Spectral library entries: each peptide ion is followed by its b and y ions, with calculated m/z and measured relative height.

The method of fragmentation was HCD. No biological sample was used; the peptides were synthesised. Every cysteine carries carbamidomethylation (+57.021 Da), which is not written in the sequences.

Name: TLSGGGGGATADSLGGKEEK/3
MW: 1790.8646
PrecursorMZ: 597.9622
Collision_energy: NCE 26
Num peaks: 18
147.113 2 y1
215.139 20 b2
276.155 2 y2
302.171 3 b3
567.786 1 y11^2
631.815 1 y13^2
647.336 3 y6
660.326 4 y14^2
688.836 5 y15^2
694.344 1 b17^2
717.347 8 y16^2
745.858 19 y17^2
759.363 2 b10
789.374 100 y18^2
847.452 3 y8
962.479 2 y9
1033.516 2 y10
1134.564 1 y11

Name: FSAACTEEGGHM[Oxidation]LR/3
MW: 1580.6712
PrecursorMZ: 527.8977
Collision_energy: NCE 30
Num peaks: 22
175.119 25 y1
235.108 42 b2
286.652 4 y4^2
288.203 8 y2
306.145 11 b3
343.674 7 y6^2
377.182 7 b4
408.195 9 y7^2
435.238 11 y3
472.716 4 y8^2
523.240 39 y9^2
572.297 6 y4
603.255 100 y10^2
629.319 15 y5
638.774 84 y11^2
674.293 94 y12^2
686.340 54 y6
717.809 78 y13^2
815.383 30 y7
944.425 21 y8
1045.473 27 y9
1205.504 4 y10

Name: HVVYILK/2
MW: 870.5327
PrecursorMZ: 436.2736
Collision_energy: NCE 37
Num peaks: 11
147.113 59 y1
237.135 100 b2
260.197 36 y2
336.203 73 b3
373.281 8 y3
499.266 74 b4
536.344 5 y4
612.350 12 b5
635.413 5 y5
725.434 1 b6
734.481 2 y6

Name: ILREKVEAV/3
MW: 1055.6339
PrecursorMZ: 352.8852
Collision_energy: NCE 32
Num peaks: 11
118.086 100 y1
189.123 26 y2
227.175 9 b2
370.245 19 b6^2
434.766 15 b7^2
470.285 11 b8^2
472.282 20 y8^2
512.319 30 b4
640.414 59 b5
739.482 10 b6
868.525 6 b7

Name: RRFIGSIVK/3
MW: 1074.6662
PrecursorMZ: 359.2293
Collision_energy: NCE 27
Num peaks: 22
147.113 37 y1
157.108 2 b2^2
180.136 1 y3^2
223.652 1 y4^2
230.643 1 b3^2
246.181 6 y2
287.185 1 b4^2
313.210 1 b2
315.695 2 b5^2
382.239 1 y7^2
415.753 100 b7^2
446.297 1 y4
460.278 1 b3
460.290 1 y8^2
465.288 45 b8^2
503.319 3 y5
573.362 1 b4
616.403 1 y6
630.383 1 b5
717.415 1 b6
763.471 1 y7
830.500 7 b7

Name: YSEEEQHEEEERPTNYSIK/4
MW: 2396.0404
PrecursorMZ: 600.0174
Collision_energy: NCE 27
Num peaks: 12
147.113 10 y1
251.103 18 b2
554.293 7 y9^2
618.815 3 y10^2
630.294 5 y15^3
673.308 18 y16^3
683.336 3 y11^2
716.322 55 y17^3
745.333 100 y18^3
747.857 5 y12^2
816.387 6 y13^2
944.385 3 b15^2

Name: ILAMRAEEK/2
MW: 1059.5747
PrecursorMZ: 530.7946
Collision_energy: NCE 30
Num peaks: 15
147.113 22 y1
227.175 24 b2
276.155 18 y2
298.213 4 b3
417.711 11 y7^2
474.253 43 y8^2
476.235 2 y4
585.354 2 b5
632.336 5 y5
656.391 2 b6
763.377 12 y6
785.434 28 b7
834.414 100 y7
914.476 16 b8
947.498 32 y8

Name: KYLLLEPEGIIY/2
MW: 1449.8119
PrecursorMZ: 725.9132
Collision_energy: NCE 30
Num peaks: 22
182.081 56 y1
292.166 3 b2
295.165 86 y2
380.734 1 b6^2
405.250 11 b3
408.249 1 y3
429.260 1 b7^2
465.271 1 y4
493.781 2 b8^2
518.334 22 b4
522.292 7 b9^2
578.834 2 b10^2
594.313 1 y5
631.418 33 b5
691.366 14 y6
760.460 58 b6
820.409 2 y7
857.513 1 b7
986.556 5 b8
1043.577 77 b9
1156.661 100 b10
1269.745 9 b11